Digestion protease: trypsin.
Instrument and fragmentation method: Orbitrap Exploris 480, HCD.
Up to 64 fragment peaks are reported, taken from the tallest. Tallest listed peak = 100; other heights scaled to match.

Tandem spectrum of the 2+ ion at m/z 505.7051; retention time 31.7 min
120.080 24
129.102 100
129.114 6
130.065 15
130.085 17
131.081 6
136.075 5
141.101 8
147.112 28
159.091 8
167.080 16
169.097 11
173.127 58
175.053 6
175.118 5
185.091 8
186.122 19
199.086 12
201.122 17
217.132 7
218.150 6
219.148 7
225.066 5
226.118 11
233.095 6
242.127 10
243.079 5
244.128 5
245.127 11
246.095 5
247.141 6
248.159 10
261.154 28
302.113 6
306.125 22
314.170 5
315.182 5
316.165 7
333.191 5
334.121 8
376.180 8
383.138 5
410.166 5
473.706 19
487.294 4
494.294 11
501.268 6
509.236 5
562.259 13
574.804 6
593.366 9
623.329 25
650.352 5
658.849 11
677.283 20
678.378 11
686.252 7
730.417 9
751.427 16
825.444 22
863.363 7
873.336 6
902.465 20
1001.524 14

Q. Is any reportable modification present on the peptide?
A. Yes, the peptide bears oxidation on M1.

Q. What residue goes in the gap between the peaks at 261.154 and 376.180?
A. The spacing comes out at 115.026. That corresponds to aspartate (D), residue mass 115.027.

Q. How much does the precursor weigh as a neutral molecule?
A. Using (m/z − 1.00728) × 2, the mass is 1009.396 Da.

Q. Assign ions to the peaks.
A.
147.112,y1
261.154,y2
376.180,y3
562.259,y4
677.283,y5
863.363,y6
334.121,b2
129.102,y1-H2O
130.085,y1-NH3
244.128,y2-NH3
686.252,b5-CH4SO
306.125,a2
473.706,prec-CH4SO 2+
159.091,W immonium

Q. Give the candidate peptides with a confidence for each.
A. M[Oxidation]WDWDNK
ID confidence: secure, 99%
Runners-up: none

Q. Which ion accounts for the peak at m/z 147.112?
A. At m/z 147.112 the ion is y1, which denotes the last residue (K), charge 1+.

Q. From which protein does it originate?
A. Probable coatomer subunit beta' (copb-2, Q20168), residues 125 to 131.